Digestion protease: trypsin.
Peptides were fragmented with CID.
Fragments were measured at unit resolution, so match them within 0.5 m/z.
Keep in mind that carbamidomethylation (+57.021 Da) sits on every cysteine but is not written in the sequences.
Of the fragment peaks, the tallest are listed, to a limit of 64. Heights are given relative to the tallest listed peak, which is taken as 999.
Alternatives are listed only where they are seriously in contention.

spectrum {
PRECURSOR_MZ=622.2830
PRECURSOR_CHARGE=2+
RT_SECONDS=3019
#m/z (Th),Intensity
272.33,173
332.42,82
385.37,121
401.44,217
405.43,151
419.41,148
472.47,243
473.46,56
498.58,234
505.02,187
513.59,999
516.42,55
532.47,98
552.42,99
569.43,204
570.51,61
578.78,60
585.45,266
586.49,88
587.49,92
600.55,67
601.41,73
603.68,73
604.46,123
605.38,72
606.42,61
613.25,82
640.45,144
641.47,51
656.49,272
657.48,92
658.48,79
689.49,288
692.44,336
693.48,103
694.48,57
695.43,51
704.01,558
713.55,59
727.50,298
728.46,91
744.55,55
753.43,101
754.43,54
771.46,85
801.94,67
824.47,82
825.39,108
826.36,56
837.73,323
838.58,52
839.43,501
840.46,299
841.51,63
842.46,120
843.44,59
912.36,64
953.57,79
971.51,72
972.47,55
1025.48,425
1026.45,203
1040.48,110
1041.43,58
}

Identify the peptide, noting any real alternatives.
SMWFCLSGAGK (prob. 0.99)

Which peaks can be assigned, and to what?
332.42,y4
405.43,b3
419.41,y5
513.59,y9(2+)
532.47,y6
552.42,b4
613.25,prec-H2O(2+)
692.44,y7
693.48,y7 13C
825.39,b6
826.36,b6 13C
839.43,y8
840.46,y8 13C
912.36,b7
1025.48,y9
1026.45,y9 13C
1040.48,b9
1041.43,b9 13C

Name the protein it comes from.
Uncharacterized protein (CHLRE_07g336450v5, A8JCI0), residues 71 to 81.

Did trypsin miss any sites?
Count: 0.

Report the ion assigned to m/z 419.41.
m/z 419.41, ion y5, the last 5 residues (SGAGK), charge 1+.